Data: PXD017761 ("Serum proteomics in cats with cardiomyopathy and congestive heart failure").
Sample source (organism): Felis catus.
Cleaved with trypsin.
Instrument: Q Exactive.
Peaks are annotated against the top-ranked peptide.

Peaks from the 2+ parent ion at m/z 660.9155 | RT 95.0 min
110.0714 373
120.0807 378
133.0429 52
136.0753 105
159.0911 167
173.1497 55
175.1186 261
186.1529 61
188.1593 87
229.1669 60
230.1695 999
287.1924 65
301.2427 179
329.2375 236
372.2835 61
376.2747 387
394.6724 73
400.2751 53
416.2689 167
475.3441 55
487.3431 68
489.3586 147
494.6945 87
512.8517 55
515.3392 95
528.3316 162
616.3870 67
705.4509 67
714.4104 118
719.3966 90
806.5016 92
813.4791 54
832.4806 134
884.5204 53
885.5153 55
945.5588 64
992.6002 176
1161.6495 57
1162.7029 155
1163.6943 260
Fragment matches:
| m/z | ion |
|---|---|
| 230.1695 | whole tag |
| 301.2427 | a1 |
| 329.2375 | b1 |
| 376.2747 | y1 |
| 416.2689 | b2 |
| 487.3431 | a3 |
| 489.3586 | y2 |
| 515.3392 | b3 |
| 616.3870 | b4 |
| 705.4509 | y4 |
| 719.3966 | b5 |
| 806.5016 | y5 |
| 832.4806 | b6 |
| 945.5588 | b7 |
| 992.6002 | y7 |
Candidate peptides: {"(tmt)-VSVTCLIK(tmt)": 0.99}
Calculated monoisotopic mass: 1319.8252 Da
Explained intensity: 50%